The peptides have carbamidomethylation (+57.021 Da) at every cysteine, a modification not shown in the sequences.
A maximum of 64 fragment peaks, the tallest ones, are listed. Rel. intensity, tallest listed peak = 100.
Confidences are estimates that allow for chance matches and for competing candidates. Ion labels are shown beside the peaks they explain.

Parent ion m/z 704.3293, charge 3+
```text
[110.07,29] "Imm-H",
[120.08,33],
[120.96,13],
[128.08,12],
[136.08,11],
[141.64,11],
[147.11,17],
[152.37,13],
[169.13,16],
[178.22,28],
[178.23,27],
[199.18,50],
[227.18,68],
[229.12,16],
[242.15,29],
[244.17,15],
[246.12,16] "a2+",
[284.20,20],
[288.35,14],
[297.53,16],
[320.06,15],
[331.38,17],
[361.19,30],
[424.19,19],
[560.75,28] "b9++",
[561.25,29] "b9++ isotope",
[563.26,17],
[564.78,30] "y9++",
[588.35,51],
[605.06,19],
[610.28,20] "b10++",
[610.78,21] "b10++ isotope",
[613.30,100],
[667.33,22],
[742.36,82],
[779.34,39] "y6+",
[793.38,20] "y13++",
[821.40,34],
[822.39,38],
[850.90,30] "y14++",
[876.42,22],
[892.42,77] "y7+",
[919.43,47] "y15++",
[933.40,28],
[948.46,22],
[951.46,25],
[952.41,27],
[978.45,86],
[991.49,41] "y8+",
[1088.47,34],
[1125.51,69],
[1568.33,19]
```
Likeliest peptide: SWHDDLTQHVISQEMER - 90%
Elemental formula: C89H135N27O31S
Calculated mass: 2109.9538 Da
Backbone bonds with an ion: 7 of 16
From protein: Receptor-type tyrosine-protein phosphatase-like N (Ptprn, Q60673)
Taxon: Mus musculus
Precursor neutral mass: 2109.966 Da
Specificity: one end was not made by the enzyme
Residues whose order the peaks leave open: S1-W2, D5-Q8, S12-R17

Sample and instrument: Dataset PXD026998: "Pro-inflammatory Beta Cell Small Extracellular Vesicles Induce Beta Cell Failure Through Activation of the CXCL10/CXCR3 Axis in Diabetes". In terms of species, the sample is from Mus musculus. Sample conditions: strain: MIN6; material: small extracellular vesicles from beta cells. The protease here was trypsin. Peptides were fragmented with HCD and the spectra were recorded on Orbitrap Fusion Lumos.